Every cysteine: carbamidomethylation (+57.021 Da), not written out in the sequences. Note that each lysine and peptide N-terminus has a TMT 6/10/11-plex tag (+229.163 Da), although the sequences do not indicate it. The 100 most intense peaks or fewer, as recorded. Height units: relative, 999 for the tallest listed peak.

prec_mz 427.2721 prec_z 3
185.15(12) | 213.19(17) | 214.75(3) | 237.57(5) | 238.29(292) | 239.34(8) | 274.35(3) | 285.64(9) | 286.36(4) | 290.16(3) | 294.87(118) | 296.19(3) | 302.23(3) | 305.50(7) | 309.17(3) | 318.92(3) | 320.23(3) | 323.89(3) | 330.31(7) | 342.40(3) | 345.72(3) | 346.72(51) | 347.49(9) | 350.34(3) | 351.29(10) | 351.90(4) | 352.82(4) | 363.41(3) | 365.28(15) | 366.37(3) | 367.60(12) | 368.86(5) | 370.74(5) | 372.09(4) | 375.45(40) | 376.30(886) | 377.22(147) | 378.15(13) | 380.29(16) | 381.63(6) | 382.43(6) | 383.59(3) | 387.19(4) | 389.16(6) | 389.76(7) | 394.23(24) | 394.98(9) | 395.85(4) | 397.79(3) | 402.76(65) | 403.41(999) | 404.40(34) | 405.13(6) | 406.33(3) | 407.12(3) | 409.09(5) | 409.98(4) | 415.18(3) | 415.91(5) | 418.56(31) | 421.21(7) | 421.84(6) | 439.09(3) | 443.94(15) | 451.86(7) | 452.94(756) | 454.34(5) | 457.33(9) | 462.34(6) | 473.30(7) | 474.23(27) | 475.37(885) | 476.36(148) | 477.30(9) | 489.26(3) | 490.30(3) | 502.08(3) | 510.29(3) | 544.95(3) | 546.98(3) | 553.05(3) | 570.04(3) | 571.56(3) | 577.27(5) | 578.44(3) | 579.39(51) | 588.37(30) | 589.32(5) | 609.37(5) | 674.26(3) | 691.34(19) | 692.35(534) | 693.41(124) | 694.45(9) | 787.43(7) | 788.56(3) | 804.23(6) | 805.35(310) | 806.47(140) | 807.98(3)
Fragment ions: 238.29 y2(2+), 294.87 y3(2+), 346.72 b4(2+), 376.30 y1, 377.22 y1 M+1, 394.23 b5-H2O(2+), 403.41 b5(2+), 452.94 b6(2+), 475.37 y2, 476.36 y2 M+1, 579.39 b3, 588.37 y3, 589.32 y3 M+1, 692.35 b4, 693.41 b4 M+1, 805.35 b5, 806.47 b5 M+1
Rank 1: SFDLLVK (moderate, 80%); or M(ox)VIITTK (very weak, 15%)
Another sequence also explains some of the peaks.

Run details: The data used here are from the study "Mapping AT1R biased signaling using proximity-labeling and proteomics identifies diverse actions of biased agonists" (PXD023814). Species: Homo sapiens. Sample details: material: cells (streptavidin-enriched proximity-labeled proteins); genotype: doxycycline-inducible AT1R-APEX overexpression; extract: biotin-streptavidin enrichment; method: TMT multiplexed labeling, Orbitrap. Peptides were produced with trypsin as the protease. Fragmentation by CID. Fragments were measured at unit resolution, so match them within 0.5 m/z.